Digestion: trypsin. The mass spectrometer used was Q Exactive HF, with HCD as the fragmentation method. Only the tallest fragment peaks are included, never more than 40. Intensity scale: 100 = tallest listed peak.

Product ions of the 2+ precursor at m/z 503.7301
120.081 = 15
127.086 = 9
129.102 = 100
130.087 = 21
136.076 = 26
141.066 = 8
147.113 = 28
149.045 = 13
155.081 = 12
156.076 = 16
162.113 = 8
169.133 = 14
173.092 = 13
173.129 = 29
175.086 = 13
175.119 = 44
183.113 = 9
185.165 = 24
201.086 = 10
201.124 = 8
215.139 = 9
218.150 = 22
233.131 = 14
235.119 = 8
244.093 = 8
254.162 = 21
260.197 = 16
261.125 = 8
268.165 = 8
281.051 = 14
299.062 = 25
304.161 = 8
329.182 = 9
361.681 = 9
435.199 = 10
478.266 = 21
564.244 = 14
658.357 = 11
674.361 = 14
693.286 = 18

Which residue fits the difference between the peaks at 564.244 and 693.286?
Here the gap is 129.042, a match for glutamate (E) with its residue mass of 129.043.

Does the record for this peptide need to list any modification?
None to report.

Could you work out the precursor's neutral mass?
1005.446 Da, where the mass equals 2 times (m/z − 1.00728).

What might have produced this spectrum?
EAIEEMER - 0.99

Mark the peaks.
173.09	a2+
175.12	y1+
201.09	b2+
304.16	y2+
435.20	y3+
564.24	y4+
693.29	y5+

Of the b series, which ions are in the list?
b2.

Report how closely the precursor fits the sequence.
Error +1.9 ppm vs. calculated m/z 503.7291.

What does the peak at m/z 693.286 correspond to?
Assignment for m/z 693.286: y5+, i.e. the last 5 residues (EEMER), charge 1+.

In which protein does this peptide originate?
Ferrochelatase, mitochondrial (Fech, P22315), residues 171 to 178.